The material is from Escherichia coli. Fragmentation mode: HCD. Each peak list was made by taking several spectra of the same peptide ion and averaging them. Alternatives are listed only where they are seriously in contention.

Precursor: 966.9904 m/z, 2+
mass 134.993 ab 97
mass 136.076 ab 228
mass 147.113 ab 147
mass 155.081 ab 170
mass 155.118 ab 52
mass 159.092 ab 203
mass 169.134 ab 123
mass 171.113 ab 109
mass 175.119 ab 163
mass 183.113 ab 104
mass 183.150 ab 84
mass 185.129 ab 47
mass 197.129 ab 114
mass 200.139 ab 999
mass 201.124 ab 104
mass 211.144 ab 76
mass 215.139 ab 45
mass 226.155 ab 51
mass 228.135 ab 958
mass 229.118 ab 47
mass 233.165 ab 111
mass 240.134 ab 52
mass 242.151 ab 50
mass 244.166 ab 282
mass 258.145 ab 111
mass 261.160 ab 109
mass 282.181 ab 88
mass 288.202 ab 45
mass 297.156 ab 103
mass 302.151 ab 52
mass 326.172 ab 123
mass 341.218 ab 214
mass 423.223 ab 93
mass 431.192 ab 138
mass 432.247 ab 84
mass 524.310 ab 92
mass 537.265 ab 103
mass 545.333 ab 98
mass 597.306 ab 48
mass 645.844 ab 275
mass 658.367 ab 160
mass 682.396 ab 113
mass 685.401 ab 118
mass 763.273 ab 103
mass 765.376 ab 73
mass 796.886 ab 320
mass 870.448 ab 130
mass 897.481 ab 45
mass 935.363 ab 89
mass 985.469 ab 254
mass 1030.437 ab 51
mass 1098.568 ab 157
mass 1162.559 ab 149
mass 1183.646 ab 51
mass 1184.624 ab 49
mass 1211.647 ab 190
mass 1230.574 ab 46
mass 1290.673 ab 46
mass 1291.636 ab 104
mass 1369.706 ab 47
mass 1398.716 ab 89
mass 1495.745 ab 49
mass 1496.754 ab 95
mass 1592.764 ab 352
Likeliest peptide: NIIPGFENCDATILSTPK [99%]
Calculated mass: 1931.9663 Da
Explained intensity: 50%
Bonds covered: 7 of 17
Protein match: (S)-ureidoglycine aminohydrolase (allE, P75713)
Protein positions: 37-54
Marked peaks: 200.139 -> a2, 228.135 -> b2, 1592.764 -> y15, 796.886 -> y15^2, 244.166 -> y2, 341.218 -> b3, 155.081 -> PG internal, 147.113 -> y1, 431.192 -> PGFE internal, 197.129 -> TI-H2O internal, 183.113 -> LS-H2O internal, 1291.636 -> y12, 201.124 -> LS internal, 545.333 -> y5, 183.150 -> IP-CO internal, 432.247 -> y4, 211.144 -> IP internal, 302.151 -> PGF internal, 226.155 -> y2-H2O, 215.139 -> TI internal